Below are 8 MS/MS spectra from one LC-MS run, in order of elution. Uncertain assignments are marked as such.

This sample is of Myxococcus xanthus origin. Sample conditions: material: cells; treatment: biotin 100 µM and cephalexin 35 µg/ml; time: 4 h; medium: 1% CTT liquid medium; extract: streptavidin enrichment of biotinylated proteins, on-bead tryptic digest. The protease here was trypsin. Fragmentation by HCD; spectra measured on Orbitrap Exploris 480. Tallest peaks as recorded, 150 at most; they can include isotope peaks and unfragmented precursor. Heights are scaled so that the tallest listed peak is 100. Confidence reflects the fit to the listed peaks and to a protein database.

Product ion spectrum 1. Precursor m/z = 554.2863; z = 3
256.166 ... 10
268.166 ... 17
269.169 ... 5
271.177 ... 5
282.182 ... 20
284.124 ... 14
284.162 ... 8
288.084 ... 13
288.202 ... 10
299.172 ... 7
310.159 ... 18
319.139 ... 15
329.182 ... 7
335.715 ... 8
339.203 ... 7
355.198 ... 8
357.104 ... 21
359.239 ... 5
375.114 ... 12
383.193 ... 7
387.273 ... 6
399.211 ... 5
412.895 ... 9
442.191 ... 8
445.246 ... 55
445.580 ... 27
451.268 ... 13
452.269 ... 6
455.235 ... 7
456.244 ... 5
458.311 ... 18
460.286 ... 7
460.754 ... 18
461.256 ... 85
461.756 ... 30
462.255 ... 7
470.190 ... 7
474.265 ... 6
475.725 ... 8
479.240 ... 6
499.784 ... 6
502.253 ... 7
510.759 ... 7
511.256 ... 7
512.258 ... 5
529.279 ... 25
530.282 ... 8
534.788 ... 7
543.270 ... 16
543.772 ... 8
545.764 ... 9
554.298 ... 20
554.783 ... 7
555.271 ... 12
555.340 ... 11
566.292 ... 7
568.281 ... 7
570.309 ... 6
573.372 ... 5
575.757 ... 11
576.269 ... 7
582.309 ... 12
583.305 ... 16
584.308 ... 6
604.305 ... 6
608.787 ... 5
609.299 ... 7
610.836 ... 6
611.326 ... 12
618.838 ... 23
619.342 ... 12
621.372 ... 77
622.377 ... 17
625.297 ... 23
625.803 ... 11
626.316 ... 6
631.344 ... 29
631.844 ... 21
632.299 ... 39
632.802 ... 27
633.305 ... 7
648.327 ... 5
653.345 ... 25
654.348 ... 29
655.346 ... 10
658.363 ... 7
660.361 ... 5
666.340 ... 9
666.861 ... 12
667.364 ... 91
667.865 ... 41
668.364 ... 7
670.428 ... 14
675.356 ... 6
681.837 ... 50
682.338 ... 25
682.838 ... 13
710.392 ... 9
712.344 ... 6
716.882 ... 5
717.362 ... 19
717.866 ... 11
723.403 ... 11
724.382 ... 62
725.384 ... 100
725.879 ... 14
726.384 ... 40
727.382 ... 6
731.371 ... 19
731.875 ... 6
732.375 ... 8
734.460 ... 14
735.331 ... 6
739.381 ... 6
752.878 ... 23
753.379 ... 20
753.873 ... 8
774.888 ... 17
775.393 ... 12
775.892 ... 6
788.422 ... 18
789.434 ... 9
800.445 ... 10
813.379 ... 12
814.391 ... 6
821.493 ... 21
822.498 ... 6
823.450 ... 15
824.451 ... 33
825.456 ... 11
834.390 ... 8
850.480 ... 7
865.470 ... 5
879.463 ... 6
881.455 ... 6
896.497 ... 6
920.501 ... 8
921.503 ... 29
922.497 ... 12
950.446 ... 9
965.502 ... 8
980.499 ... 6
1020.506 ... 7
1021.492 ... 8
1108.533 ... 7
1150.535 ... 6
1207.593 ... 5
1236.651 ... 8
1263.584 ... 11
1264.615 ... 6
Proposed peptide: GVAALVEAHTEAHAER
Certainty: 0.90
Alternative assignments: none
PTMs: none; Molecular formula: C70H113N23O24; Theoretical neutral mass: 1659.8329 Da
Peak labels: 583.305: y5 | 712.344: y6 | 813.379: y7 | 950.446: y8 | 475.725: y8 2+ | 1021.492: y9 | 1150.535: y10 | 575.757: y10 2+ | 625.297: y11 2+ | 681.837: y12 2+ | 717.362: y13 2+ | 752.878: y14 2+ | 502.253: y14 3+ | 299.172: b4 | 566.292: b12-H2O 2+ | 271.177: a4 | 584.308: y5 iso1 | 625.803: y11 2+ iso1 | 682.338: y12 2+ iso1 | 682.838: y12 2+ iso2 | 717.866: y13 2+ iso1 | 753.379: y14 2+ iso1

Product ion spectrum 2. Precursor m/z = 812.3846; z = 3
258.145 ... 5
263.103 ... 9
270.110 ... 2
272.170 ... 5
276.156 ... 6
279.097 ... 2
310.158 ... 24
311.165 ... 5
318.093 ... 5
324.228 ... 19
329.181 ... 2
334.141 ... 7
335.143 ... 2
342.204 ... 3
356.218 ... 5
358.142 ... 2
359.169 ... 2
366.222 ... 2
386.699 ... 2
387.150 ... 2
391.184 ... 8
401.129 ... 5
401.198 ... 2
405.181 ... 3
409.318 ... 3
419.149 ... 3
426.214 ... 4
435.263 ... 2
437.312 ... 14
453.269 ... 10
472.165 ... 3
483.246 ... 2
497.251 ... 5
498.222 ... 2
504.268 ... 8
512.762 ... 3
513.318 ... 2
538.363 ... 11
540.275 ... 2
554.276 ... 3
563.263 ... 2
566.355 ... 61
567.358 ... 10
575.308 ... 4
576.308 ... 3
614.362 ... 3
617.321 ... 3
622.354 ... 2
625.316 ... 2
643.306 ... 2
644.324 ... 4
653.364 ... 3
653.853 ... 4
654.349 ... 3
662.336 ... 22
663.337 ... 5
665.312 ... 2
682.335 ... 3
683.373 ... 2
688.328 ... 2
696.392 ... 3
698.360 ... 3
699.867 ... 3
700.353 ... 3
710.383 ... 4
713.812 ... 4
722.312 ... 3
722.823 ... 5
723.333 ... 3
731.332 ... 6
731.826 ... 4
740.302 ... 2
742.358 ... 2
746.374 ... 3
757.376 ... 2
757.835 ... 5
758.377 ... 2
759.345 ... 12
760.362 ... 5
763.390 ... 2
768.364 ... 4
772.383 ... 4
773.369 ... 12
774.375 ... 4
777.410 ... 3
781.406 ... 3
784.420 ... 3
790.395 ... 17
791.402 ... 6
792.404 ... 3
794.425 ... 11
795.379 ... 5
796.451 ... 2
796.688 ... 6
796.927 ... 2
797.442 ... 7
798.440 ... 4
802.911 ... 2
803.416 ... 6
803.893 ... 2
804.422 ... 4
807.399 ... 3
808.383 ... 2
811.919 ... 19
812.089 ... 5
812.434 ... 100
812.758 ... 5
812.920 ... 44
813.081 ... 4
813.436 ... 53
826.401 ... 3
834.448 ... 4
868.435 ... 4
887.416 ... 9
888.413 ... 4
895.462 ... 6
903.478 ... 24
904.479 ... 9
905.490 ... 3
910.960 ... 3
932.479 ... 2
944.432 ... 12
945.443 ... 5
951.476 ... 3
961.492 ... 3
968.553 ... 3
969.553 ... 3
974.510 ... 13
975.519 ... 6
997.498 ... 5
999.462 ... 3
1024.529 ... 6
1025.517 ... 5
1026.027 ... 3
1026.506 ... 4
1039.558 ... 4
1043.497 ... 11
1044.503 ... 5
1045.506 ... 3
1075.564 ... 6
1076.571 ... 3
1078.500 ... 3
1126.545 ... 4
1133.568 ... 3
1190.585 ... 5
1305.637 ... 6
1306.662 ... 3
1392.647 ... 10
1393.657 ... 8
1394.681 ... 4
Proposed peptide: DFAAK[Biotin]QGVSDDTALQSALDEK
Certainty: 0.90
Alternative assignments: none
PTMs: biotinylation on K5; Molecular formula: C103H163N27O39S; Theoretical neutral mass: 2434.1322 Da
Peak labels: 276.156: y2 | 391.184: y3 | 504.268: y4 | 575.308: y5 | 662.336: y6 | 790.395: y7 | 903.478: y8 | 974.510: y9 | 1075.564: y10 | 1190.585: y11 | 1305.637: y12 | 1392.647: y13 | 746.374: y14 2+ | 263.103: b2 | 334.141: b3 | 405.181: b4 | 759.345: b5 | 887.416: b6 | 944.432: b7 | 1043.497: b8 | 731.332: b12 2+ | 258.145: y2-H2O | 644.324: y6-H2O | 772.383: y7-H2O | 773.369: y7-NH3 | 386.699: y7-H2O 2+ | 688.328: y13-NH3 2+ | 1078.500: y19-NH3 2+ | 722.312: b12-H2O 2+ | 757.835: b13-H2O 2+ | 318.093: int. SDD | 329.181: int. LQS | 554.276: int. AK[Biotin]Q | 625.316: int. AAK[Biotin]Q | 335.143: b3 iso1 | 576.308: y5 iso1 | 663.337: y6 iso1 | 774.375: y7-NH3 iso1 | 791.402: y7 iso1 | 792.404: y7 iso2 | 888.413: b6 iso1 | 904.479: y8 iso1 | 905.490: y8 iso2 | 945.443: b7 iso1 | 975.519: y9 iso1 | 1044.503: b8 iso1 | 1045.506: b8 iso2 | 1076.571: y10 iso1 | 1393.657: y13 iso1

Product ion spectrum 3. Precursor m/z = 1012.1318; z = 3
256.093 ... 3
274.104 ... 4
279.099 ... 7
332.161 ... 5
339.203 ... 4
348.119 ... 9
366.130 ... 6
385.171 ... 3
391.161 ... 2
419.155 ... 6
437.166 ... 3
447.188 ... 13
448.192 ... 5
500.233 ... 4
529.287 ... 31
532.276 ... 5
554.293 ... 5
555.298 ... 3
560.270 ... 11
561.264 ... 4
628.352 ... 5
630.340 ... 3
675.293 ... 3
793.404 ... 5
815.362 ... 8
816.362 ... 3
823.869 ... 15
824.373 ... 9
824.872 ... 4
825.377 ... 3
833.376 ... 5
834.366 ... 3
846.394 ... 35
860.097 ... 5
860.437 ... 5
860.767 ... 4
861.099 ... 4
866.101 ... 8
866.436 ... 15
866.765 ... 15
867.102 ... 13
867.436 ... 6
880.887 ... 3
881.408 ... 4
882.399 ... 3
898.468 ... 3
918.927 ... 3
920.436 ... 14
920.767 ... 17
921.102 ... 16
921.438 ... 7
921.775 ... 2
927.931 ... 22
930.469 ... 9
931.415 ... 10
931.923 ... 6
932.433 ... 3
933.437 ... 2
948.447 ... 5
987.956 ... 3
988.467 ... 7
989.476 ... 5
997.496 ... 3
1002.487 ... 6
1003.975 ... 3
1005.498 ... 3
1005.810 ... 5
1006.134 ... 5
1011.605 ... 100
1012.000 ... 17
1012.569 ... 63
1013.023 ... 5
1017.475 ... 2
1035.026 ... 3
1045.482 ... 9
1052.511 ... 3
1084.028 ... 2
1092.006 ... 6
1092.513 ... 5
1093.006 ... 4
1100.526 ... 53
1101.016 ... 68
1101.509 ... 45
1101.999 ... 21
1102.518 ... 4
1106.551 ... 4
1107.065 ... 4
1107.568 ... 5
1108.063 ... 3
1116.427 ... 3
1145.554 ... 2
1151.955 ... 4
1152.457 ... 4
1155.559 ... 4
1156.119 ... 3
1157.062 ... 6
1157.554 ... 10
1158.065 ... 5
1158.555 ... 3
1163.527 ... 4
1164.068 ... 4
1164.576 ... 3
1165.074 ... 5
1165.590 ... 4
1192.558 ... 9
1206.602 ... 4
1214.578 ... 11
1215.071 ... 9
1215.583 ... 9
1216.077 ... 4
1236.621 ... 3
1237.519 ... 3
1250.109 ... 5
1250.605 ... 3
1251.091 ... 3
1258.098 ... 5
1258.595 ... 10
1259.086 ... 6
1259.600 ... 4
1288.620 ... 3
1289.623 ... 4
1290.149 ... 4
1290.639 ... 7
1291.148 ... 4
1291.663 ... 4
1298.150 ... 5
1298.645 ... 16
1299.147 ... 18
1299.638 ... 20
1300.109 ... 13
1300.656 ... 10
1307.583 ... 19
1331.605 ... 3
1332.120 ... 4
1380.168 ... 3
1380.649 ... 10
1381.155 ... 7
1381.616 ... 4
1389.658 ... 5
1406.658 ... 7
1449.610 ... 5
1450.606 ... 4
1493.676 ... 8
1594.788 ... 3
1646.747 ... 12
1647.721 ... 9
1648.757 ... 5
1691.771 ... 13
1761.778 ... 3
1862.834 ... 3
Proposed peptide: DGTPFSDLPQITNPC[Carbamidomethyl]TGDVSHYGPFGPR selected as M+2
Certainty: 0.99
Alternative assignments: none
PTMs: carbamidomethylation on C15; Molecular formula: C133H194N36O44S; Theoretical neutral mass: 3031.3770 Da
Peak labels: 630.340: y6 | 793.404: y7 | 930.469: y8 | 1017.475: y9 | 1288.620: y12 | 1389.658: y13 | 1646.747: y15 | 823.869: y15 2+ | 880.887: y16 2+ | 931.415: y17 2+ | 987.956: y18 2+ | 1100.526: y20 2+ | 1157.062: y21 2+ | 1214.578: y22 2+ | 1258.098: y23 2+ | 1331.605: y24 2+ | 1380.168: y25 2+ | 920.436: y25 3+ | 274.104: b3 | 833.376: b8 | 1092.006: y20-NH3 2+ | 256.093: b3-H2O | 815.362: b8-H2O | 1005.810: p-NH3 3+ | 332.161: int. PFS | 339.203: int. LPQ | 447.188: int. PFSD | 554.293: int. PQITN | 448.192: int. PFSD iso1 | 555.298: int. PQITN iso1 | 816.362: b8-H2O iso1 | 824.373: y15 2+ iso1 | 824.872: y15 2+ iso2 | 825.377: y15 2+ iso3 | 920.767: y25 3+ iso1 | 921.102: y25 3+ iso2 | 921.438: y25 3+ iso3 | 931.923: y17 2+ iso1 | 1092.513: y20-NH3 2+ iso1 | 1093.006: y20-NH3 2+ iso2 | 1157.554: y21 2+ iso1 | 1158.065: y21 2+ iso2 | 1215.071: y22 2+ iso1 | 1258.595: y23 2+ iso1 | 1289.623: y12 iso1

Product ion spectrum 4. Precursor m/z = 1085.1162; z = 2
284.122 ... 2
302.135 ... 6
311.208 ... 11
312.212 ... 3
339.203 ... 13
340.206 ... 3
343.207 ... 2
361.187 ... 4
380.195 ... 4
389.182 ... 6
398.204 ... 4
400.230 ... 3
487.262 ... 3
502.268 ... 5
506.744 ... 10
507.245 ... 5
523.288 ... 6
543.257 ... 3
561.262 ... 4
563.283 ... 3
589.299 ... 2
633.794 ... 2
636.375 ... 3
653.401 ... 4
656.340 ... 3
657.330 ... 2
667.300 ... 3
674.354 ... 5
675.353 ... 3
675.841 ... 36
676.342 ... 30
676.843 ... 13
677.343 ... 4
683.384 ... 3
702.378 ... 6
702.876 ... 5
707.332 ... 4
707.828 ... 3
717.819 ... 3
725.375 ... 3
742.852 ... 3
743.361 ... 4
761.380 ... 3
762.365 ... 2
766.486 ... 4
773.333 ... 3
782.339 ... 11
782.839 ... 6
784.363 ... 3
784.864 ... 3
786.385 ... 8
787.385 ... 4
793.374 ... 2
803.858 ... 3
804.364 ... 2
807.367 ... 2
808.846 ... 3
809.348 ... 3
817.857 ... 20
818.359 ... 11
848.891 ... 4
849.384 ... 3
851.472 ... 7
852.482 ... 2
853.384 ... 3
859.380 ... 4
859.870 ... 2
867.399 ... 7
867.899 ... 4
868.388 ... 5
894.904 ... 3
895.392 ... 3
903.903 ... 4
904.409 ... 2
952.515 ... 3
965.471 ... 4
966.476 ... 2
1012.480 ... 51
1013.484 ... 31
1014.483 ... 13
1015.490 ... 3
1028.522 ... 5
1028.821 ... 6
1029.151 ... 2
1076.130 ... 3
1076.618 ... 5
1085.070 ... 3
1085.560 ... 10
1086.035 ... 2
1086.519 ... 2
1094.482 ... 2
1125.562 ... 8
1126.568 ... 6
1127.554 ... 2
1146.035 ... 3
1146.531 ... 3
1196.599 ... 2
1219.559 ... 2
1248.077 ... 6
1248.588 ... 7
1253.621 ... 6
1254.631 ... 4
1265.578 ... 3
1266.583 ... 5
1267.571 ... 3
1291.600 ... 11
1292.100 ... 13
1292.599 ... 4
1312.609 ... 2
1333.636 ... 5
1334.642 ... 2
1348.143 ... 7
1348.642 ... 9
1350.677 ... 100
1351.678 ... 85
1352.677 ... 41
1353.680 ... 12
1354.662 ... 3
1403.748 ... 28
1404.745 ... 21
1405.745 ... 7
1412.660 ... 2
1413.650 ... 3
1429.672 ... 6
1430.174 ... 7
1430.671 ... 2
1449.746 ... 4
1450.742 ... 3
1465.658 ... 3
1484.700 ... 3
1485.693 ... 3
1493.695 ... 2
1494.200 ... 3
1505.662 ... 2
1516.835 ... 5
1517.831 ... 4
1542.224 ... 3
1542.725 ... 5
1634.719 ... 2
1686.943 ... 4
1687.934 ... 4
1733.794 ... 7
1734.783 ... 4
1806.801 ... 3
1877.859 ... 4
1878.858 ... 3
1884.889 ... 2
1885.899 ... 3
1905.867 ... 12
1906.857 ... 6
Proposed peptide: QLAGLGLLPK[Biotin]TPAPATAPAR
Certainty: 0.40
Alternative assignments: none
Peak labels: 343.207: y3 | 683.384: y7 | 851.472: y9 | 952.515: y10 | 1403.748: y12 | 702.378: y12 2+ | 1516.835: y13 | 1686.943: y15 | 653.401: b7 | 766.486: b8 | 523.288: b6-NH3 | 636.375: b7-NH3 | 1076.130: p-H2O 2+ | 1076.618: p-NH3 2+ | 702.876: y12 2+ iso1 | 852.482: y9 iso1 | 1404.745: y12 iso1 | 1405.745: y12 iso2 | 1517.831: y13 iso1 | 1687.934: y15 iso1

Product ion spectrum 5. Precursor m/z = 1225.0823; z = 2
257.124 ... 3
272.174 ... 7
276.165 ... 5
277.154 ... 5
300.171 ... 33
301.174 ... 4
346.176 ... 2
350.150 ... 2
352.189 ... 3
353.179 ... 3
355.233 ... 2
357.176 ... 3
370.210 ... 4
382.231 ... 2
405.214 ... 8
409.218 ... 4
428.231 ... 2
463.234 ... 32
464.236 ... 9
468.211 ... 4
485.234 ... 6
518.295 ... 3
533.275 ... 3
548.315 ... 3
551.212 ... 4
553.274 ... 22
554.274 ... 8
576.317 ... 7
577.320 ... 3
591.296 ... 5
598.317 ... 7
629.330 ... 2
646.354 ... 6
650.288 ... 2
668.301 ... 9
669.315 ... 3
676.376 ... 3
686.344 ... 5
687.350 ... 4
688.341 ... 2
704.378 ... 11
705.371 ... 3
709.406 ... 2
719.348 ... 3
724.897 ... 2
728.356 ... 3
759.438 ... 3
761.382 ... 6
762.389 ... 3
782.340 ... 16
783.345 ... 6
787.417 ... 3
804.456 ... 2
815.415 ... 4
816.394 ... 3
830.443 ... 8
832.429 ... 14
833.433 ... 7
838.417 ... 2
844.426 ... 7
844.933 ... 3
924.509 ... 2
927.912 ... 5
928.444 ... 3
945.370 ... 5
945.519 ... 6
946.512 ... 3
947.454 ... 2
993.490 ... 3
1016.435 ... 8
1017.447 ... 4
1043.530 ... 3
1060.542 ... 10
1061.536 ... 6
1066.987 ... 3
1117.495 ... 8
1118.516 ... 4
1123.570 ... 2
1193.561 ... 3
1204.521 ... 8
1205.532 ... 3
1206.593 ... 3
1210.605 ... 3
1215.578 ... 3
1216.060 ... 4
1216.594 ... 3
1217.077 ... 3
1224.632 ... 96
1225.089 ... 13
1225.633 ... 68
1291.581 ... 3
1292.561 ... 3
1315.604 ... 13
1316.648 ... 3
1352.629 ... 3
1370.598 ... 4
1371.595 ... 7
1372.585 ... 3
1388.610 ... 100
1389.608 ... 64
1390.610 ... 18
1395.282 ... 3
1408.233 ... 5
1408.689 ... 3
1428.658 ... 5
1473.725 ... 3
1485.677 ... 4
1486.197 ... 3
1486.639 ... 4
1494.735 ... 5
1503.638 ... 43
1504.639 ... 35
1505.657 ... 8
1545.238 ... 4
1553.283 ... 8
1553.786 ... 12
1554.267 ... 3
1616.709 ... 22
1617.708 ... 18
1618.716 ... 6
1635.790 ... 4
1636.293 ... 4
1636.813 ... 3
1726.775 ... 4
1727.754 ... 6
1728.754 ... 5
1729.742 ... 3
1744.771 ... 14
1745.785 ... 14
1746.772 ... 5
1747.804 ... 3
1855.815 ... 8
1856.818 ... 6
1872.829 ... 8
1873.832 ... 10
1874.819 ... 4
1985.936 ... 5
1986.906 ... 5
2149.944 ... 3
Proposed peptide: LWYLQQLDPSSTAYNN[Deamidated]GSSFR selected as M+1
Certainty: 0.90
Alternative assignments: none
PTMs: deamidation on N16; Molecular formula: C110H158N28O36; Theoretical neutral mass: 2447.1394 Da
Peak labels: 409.218: y3 | 553.274: y5 | 668.301: y6 | 782.340: y7 | 1016.435: y9 | 1117.495: y10 | 1204.521: y11 | 1388.610: y13 | 1503.638: y14 | 1616.709: y15 | 1744.771: y16 | 1872.829: y17 | 1985.936: y18 | 300.171: b2 | 463.234: b3 | 576.317: b4 | 704.378: b5 | 832.429: b6 | 945.519: b7 | 1060.542: b8 | 650.288: y6-H2O | 1370.598: y13-H2O | 1371.595: y13-NH3 | 1726.775: y16-H2O | 1727.754: y16-NH3 | 1855.815: y17-NH3 | 927.912: y17-H2O 2+ | 815.415: b6-NH3 | 1043.530: b8-NH3 | 272.174: a2 | 1215.578: p-H2O 2+ | 1216.060: p-NH3 2+ | 257.124: int. QQ | 277.154: int. YL | 350.150: int. WY | 357.176: int. QLD | 370.210: int. LQQ | 405.214: int. YLQ | 485.234: int. QQLD | 533.275: int. YLQQ | 591.296: int. WYLQ | 301.174: b2 iso1 | 464.236: b3 iso1 | 554.274: y5 iso1 | 577.320: b4 iso1 | 783.345: y7 iso1 | 833.433: b6 iso1 | 1061.536: b8 iso1 | 1205.532: y11 iso1 | 1389.608: y13 iso1 | 1390.610: y13 iso2 | 1504.639: y14 iso1 | 1617.708: y15 iso1 | 1618.716: y15 iso2 | 1728.754: y16-NH3 iso1 | 1745.785: y16 iso1 | 1856.818: y17-NH3 iso1 | 1873.832: y17 iso1

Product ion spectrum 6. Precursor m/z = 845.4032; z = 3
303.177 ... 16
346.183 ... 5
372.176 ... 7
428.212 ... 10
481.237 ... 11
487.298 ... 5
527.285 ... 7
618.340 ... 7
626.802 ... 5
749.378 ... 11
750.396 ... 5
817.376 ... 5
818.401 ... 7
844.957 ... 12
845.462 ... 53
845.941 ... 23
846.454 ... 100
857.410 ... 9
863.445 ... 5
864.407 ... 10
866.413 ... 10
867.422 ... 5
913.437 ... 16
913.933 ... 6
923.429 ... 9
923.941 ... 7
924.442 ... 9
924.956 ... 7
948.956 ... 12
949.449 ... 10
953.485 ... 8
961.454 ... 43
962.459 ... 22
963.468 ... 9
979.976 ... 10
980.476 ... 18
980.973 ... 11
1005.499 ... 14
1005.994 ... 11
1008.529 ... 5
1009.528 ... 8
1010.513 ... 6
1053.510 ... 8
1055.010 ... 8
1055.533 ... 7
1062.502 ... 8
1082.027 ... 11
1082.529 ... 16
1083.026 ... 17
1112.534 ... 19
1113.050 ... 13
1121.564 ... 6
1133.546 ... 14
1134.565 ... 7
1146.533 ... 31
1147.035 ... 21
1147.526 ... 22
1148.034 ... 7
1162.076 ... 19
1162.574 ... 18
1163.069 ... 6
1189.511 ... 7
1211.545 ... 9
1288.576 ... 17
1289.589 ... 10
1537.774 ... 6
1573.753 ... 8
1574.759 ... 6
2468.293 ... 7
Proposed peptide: IEEGFLDFDTVIATPDMMGVVGR + a sodium ion in place of a proton (+21.982 Da) (site open)
Certainty: 0.90
Alternative assignments: none
Peak labels: 487.298: y5 | 618.340: y6 | 749.378: y7 | 864.407: y8 | 961.454: y9 | 481.237: y9 2+ | 1062.502: y10 | 1133.546: y11 | 923.429: y17 2+ | 979.976: y18 2+ | 1053.510: y19 2+ | 1082.027: y20 2+ | 1146.533: y21 2+ | 372.176: b3 | 1189.511: b10 | 1288.576: b11 | 1573.753: b14 | 962.459: y9 iso1 | 963.468: y9 iso2 | 980.476: y18 2+ iso1 | 980.973: y18 2+ iso2 | 1082.529: y20 2+ iso1 | 1083.026: y20 2+ iso2 | 1147.035: y21 2+ iso1 | 1289.589: b11 iso1 | 1574.759: b14 iso1

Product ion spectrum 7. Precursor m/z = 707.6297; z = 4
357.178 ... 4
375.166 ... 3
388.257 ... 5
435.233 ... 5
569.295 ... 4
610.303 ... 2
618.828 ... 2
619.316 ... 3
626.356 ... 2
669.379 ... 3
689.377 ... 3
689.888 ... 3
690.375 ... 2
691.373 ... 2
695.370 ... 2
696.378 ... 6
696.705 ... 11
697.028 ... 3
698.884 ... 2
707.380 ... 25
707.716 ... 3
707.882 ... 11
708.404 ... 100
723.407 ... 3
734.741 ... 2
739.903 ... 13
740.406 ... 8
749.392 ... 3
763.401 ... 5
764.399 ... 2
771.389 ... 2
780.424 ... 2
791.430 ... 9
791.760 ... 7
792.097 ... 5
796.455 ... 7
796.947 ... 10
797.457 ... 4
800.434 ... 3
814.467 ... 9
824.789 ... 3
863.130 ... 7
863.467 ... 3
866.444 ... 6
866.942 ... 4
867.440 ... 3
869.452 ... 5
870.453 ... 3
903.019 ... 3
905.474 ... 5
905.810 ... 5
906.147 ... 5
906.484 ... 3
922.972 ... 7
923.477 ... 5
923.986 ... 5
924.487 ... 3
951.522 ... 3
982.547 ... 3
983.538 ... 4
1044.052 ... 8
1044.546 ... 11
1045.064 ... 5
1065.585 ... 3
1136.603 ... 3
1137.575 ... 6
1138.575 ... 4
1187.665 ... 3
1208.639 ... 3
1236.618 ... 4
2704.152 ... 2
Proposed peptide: no reliable match

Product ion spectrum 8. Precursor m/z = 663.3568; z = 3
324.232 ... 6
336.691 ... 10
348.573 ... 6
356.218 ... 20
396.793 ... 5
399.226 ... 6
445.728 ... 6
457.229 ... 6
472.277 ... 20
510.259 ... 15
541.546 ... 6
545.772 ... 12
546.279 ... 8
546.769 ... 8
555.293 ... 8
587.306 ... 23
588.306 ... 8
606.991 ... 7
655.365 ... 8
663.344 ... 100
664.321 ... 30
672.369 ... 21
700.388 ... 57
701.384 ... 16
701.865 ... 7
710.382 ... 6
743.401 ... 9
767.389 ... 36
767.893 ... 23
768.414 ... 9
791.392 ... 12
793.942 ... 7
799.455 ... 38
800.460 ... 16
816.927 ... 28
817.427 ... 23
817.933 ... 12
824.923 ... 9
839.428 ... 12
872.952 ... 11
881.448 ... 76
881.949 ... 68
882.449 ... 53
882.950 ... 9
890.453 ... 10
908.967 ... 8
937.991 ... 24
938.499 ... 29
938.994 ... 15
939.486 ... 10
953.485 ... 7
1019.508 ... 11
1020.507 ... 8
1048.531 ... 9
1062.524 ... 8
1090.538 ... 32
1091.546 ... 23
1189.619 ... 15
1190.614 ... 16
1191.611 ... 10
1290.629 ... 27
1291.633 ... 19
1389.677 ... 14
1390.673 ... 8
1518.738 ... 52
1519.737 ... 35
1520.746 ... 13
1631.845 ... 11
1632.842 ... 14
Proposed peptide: ILEVGQEVEAVVLDIDPK plus a sodium ion in place of a proton (+21.982 Da), site not determined
Certainty: 0.90
Alternative assignments: none
Peak labels: 472.277: y4 | 587.306: y5 | 700.388: y6 | 799.455: y7 | 767.389: y14 2+ | 1632.842: y15 | 816.927: y15 2+ | 881.448: y16 2+ | 937.991: y17 2+ | 356.218: b3 | 791.392: b7 | 890.453: b8 | 1019.508: b9 | 1090.538: b10 | 1189.619: b11 | 399.226: int. LEVG | 457.229: int. LDID | 588.306: y5 iso1 | 767.893: y14 2+ iso1 | 800.460: y7 iso1 | 817.427: y15 2+ iso1 | 817.933: y15 2+ iso2 | 881.949: y16 2+ iso1 | 882.449: y16 2+ iso2 | 882.950: y16 2+ iso3 | 938.499: y17 2+ iso1 | 938.994: y17 2+ iso2 | 1020.507: b9 iso1 | 1091.546: b10 iso1 | 1190.614: b11 iso1 | 1191.611: b11 iso2